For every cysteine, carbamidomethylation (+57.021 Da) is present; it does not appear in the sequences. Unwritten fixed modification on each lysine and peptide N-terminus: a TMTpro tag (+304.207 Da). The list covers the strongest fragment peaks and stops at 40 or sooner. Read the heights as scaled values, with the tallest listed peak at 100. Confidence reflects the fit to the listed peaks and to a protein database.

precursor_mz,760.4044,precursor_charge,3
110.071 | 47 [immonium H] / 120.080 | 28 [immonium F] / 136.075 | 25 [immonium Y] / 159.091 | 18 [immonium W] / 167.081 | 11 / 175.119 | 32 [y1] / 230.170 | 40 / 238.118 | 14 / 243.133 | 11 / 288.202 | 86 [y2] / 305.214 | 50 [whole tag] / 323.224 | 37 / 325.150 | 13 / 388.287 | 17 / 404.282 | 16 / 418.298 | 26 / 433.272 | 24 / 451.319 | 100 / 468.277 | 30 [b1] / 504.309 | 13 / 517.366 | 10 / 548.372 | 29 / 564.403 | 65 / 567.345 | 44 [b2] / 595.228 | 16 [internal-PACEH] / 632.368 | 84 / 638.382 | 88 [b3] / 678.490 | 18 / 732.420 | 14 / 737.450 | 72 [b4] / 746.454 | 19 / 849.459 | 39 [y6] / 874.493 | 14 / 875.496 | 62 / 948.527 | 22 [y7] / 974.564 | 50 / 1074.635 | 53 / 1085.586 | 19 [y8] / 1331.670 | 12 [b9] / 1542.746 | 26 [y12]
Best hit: YVAVPACEHVFIWDLR - very high
Mods: only the fixed ones
Chemical formula: C101[13C]7H160N24[15N]2O26S
Calculated mass: 2278.1893 Da
Matched intensity: 47%
Cleavages seen: 9 of 15
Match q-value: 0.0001
Source protein: WD repeat-containing protein 3 (Wdr3, Q8BHB4)
Residues whose order the peaks leave open: P5-E8, F11-D14

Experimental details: The sample was prepared from Mus musculus. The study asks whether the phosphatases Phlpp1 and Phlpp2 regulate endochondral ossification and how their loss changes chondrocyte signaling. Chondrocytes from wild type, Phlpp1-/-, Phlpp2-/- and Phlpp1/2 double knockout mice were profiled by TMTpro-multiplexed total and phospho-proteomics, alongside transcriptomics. The sample: material: chondrocytes; extract: total protein (unenriched); fraction: 11. enzyme=trypsin. Tandem mass spectra were obtained on Orbitrap Fusion Lumos.